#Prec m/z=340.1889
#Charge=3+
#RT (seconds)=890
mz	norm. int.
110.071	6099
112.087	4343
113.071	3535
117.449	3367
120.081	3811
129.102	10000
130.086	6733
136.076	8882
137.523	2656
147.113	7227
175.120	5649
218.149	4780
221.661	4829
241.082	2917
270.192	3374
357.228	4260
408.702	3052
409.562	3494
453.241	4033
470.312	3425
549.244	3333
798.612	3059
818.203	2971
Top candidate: IRSLSDEAK
Match probability: 99%
Alternatives: nothing close
Modifications: none | Monoisotopic mass: 1017.5455 Da | Cleavages seen: 6 of 8 | Protein: Methylmalonyl-CoA epimerase, mitochondrial (Mcee, Q9D1I5) | Location: 144-152 | Organism: Mus musculus | Residues whose order the peaks leave open: S5-E7
Fragment matches:
y1: 147.113
y2: 218.149
y5: 549.244
y8++: 453.241
b2: 270.192
b3: 357.228
b4: 470.312
y1-H2O: 129.102
y1-NH3: 130.086
imm(R-NH3): 112.087

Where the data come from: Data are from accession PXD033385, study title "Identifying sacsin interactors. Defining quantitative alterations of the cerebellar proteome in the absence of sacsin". Organisms in this study: Homo sapiens and Mus musculus. Recorded for this sample: strain: C57BL/6; material: cerebellum; genotype: wild type; extract: whole tissue lysate (8 M urea); method: Orbitrap Exploris 480. The proteins underwent trypsin digestion. Precursors were fragmented using HCD.